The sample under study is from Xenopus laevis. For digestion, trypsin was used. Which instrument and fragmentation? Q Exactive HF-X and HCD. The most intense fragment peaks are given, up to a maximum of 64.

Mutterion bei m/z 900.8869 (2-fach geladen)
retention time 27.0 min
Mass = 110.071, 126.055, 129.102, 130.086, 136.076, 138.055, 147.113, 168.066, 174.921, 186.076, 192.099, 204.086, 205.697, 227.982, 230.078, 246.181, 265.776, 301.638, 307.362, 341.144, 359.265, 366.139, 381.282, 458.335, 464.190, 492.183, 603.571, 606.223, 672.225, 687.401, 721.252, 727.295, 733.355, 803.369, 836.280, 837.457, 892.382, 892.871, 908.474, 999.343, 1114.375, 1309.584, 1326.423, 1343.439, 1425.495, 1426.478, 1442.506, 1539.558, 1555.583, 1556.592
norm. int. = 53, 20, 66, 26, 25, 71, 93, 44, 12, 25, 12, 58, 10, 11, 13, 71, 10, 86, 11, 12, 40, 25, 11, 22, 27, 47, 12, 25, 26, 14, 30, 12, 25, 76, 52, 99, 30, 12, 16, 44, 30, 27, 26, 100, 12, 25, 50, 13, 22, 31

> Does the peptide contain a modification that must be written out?
Yes - cyclisation to pyroglutamate on the N-terminus.

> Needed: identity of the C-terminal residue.
Lysine, i.e. K.

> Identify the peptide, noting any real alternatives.
[-17.0265]-QNEHNDDYDNDVIVK
How sure: high

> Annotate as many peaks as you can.
147.11: y1+ +K; 246.18: y2+ +V; 359.27: y3+ +I; 458.34: y4+ +V; 687.40: y6+ +ND; 1309.58: y11+; 492.18: b4+; 606.22: b5+ +N; 721.25: b6+ +D; 836.28: b7+ +D; 999.34: b8+ +Y; 1114.38: b9+ +D; 1343.44: b11+ +ND; 672.23: b11++; 1442.51: b12+ +V; 1555.58: b13+ +I; 129.10: y1-H2O+; 130.09: y1-NH3+; 1326.42: b11-NH3+; 464.19: a4+; 230.08: int. ND; 110.07: Imm-H; 136.08: Imm-Y; 1556.59: b13+ M+1

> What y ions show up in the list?
y1, y2, y3, y4, y6 and y11.

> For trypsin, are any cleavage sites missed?
Count: 0.

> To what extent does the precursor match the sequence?
Theoretical m/z 900.8872; mass error -0.3 ppm.